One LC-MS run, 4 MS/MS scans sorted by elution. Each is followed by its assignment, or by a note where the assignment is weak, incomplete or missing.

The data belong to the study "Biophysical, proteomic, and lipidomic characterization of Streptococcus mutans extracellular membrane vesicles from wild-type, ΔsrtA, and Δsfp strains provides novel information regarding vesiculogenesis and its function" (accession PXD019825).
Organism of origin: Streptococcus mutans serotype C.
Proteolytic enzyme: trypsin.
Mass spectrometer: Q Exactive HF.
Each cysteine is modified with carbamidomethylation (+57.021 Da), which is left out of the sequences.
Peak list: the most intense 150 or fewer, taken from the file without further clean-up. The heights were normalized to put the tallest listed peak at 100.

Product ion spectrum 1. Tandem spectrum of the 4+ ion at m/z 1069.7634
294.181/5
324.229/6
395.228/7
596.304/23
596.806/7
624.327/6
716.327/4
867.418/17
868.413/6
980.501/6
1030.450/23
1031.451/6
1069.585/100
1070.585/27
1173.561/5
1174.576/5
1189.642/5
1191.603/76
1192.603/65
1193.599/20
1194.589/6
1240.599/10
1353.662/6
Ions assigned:
y2 +FK: 294.181
y3 +T: 395.228
y5 +TQ: 624.327
y7 +NE: 867.418
y8 +L: 980.501
y10 +PN: 1191.603
y10++: 596.304
b10: 1030.450
b13 +PLI: 1353.662
internal-PLI: 324.229
y10++ iso1: 596.806
b10 iso1: 1031.451
y10 iso1: 1192.603
y10 iso2: 1193.599
Rank 1: AGQSTVDDQQPLIIEAADETKVNESADEQPNLNETQTFK selected as M+2 - 0.55

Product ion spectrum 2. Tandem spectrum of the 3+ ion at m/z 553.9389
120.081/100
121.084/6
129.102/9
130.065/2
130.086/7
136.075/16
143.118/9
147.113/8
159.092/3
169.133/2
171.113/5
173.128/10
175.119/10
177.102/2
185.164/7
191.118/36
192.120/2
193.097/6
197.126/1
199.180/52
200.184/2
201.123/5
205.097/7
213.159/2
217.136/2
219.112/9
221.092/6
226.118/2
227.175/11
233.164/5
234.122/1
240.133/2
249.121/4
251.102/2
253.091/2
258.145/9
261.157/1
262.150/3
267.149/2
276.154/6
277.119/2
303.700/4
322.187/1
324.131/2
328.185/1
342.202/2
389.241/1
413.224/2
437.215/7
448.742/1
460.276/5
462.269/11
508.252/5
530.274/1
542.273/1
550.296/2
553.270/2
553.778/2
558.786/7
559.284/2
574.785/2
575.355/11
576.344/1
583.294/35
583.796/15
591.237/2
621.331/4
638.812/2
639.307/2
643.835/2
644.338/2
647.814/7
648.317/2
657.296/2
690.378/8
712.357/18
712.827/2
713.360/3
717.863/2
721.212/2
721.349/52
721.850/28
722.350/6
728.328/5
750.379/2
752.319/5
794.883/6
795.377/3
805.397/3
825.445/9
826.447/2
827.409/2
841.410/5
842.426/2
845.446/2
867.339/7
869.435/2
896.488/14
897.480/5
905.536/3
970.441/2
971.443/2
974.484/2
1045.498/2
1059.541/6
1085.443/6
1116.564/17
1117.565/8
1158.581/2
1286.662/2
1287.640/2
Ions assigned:
y1 +R: 175.119
y2 +S: 262.150
y4 +SI: 462.269
y5 +L: 575.355
y6 +D: 690.378
y10++: 583.294
y11++ +E: 647.814
y12++ +F: 721.349
y13++ +F: 794.883
b2 +AF: 219.112
b9: 1085.443
y10-NH3++: 574.785
y11-H2O++: 638.812
y11-NH3++: 639.307
y12-NH3++: 712.827
a2: 191.118
internal-LS-CO: 173.128
internal-LS: 201.123
internal-PQ: 226.118
internal-FE-CO: 249.121
internal-LD(na): 251.102
internal-FE: 277.119
internal-PQLD(na)D: 591.237
imm F: 120.081
imm F iso1: 121.084
a2 iso1: 192.120
y10++ iso1: 583.796
y11++ iso1: 648.317
y12++ iso1: 721.850
y12++ iso2: 722.350
Rank 1: AFFEPQLDDLSISR and a sodium ion in place of a proton (+21.982 Da), position not fixed by the fragments - 0.90
Protein: Aminopeptidase (IGS65_002615, A0AAX1K4D9)

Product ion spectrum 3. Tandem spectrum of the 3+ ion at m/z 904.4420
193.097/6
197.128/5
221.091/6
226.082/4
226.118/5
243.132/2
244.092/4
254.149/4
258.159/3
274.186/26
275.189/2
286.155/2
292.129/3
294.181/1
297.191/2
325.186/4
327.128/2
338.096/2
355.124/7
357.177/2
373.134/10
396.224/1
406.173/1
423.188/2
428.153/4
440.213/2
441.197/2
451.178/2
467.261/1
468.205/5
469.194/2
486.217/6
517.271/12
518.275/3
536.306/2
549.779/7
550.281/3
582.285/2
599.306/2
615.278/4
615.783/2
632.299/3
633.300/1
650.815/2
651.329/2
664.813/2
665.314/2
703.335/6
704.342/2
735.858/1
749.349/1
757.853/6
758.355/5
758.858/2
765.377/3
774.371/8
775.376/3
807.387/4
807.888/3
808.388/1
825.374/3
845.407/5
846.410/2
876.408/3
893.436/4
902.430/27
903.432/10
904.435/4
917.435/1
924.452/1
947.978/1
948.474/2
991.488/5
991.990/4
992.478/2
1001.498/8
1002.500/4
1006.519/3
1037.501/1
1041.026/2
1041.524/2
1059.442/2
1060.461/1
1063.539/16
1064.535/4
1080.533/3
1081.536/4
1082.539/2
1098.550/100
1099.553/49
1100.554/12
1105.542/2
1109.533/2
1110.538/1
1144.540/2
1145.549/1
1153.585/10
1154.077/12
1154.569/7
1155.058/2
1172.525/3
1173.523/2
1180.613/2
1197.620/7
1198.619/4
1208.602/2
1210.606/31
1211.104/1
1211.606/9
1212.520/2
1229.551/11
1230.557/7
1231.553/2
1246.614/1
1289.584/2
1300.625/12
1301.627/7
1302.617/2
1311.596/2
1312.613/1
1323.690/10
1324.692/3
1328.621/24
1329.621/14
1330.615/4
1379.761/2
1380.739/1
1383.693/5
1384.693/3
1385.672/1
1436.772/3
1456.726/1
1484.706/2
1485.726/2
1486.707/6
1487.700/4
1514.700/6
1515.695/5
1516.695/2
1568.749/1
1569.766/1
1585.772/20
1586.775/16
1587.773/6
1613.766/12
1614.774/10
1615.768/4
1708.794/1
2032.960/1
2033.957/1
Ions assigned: no assignments
Rank 1: no reliable match

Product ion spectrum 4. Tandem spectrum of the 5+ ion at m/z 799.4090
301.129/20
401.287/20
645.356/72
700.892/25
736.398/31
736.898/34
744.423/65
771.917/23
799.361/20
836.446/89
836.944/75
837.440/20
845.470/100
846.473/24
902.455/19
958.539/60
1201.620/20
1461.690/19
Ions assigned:
y3 +LLR: 401.287
y5 +DE: 645.356
y6 +V: 744.423
y7 +T: 845.470
y8 +L: 958.539
y10 +NE: 1201.620
b2 +YH: 301.129
b13++: 700.892
b14++ +A: 736.398
b15++ +A: 771.917
b16++ +E: 836.446
b14++ iso1: 736.898
b16++ iso1: 836.944
b16++ iso2: 837.440
y7 iso1: 846.473
Rank 1: YHEILGVHIIGPAAAEMINEASTIMENELTVDELLR selected as M+1 - 0.80 or YHEILGVHIIGPAAAEMIN(deam)EASTIMENELTVDELLR - 0.05
Deamidation and a 13C precursor both add about 1 Da.
Protein: Dihydrolipoyl dehydrogenase (lpdA, A0AAX1K1Q3)